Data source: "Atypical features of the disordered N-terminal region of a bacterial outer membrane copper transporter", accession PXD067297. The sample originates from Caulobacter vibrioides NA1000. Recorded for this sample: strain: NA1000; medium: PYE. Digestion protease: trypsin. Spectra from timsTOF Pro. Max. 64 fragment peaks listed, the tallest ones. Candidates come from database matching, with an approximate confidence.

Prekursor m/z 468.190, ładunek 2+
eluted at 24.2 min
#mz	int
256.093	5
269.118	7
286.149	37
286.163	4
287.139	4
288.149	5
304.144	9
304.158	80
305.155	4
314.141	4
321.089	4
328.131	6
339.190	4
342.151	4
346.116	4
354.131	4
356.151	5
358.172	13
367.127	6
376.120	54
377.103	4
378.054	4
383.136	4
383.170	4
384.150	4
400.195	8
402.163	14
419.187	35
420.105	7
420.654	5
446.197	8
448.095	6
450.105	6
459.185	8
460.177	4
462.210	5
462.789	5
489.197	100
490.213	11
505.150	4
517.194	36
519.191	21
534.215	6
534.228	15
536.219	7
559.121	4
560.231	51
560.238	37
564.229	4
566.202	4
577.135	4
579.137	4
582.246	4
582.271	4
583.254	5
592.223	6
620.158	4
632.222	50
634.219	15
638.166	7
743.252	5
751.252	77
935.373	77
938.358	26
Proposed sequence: YDPESGGNP [35%]
Observed mass: 934.365 Da
Explained peaks: y3 287.139, y6 560.231, b5 592.223, a5 564.229, prec-18^2+ 459.185, prec 935.373